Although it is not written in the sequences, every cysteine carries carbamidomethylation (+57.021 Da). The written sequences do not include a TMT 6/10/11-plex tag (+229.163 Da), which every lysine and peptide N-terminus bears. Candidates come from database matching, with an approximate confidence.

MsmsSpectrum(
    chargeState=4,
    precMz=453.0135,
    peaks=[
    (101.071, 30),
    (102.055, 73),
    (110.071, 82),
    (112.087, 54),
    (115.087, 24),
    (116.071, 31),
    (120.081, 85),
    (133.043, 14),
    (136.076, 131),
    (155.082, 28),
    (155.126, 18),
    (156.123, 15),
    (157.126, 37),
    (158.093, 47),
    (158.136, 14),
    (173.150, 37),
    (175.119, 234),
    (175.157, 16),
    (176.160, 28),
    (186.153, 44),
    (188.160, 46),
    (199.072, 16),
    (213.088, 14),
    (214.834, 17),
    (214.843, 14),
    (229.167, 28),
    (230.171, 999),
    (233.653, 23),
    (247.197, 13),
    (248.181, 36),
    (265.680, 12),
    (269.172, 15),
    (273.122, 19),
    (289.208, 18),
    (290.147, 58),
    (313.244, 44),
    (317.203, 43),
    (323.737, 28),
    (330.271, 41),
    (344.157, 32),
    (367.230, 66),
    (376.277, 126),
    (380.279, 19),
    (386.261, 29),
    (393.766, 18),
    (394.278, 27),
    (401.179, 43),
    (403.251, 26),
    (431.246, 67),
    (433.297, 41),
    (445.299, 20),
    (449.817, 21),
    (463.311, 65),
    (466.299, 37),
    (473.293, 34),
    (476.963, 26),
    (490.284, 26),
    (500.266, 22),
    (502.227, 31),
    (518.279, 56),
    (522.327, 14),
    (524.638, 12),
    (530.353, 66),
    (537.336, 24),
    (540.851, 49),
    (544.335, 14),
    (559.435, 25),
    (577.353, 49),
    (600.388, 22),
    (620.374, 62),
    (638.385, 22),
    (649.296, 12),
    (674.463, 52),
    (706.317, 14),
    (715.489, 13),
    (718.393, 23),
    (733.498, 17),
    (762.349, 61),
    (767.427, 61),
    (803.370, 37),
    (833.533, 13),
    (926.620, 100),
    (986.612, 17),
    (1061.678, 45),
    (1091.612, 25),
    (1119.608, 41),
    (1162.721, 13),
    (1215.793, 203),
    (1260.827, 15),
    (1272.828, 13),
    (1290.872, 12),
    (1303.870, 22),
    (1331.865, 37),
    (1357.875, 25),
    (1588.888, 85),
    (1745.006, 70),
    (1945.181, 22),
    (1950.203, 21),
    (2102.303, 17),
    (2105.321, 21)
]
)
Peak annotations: y1 +K = 376.277; y2 +S = 463.311; y3 +N = 577.353; y6 +DKL = 1162.721; b1 +S = 317.203; b2 +N = 431.246; b3 +S = 518.279; b5 +ED = 762.349; b6 +K = 1119.608; y2-H2O = 445.299; b3-H2O = 500.266; a1 = 289.208; a2 = 403.251; a3 = 490.284; a6 = 1091.612; imm(E) = 102.055; intact tag = 230.171
Likeliest peptide: SNSEDKLNSK
Confidence in the match: 90%
Modifications: only the fixed ones; Chemical formula: C68[13C]12H136N17[15N]3O26; Calculated monoisotopic mass: 1808.0248 Da; Backbone bonds with an ion: 9 of 9; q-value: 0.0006; Species: Homo sapiens; Residues whose order the peaks leave open: none

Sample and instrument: Species of origin: Homo sapiens. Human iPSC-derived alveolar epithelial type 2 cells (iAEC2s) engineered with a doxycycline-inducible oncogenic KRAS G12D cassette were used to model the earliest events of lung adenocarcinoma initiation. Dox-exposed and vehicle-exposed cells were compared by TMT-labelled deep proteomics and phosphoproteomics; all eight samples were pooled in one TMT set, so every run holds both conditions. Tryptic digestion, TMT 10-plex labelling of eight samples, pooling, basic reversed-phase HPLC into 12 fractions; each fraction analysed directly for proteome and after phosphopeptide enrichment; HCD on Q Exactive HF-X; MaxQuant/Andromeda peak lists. Digestion enzyme: trypsin. The instrument used was Q Exactive HF-X. These are deconvoluted peaks, so an ion of higher charge, the precursor included, can appear at its 1+ m/z.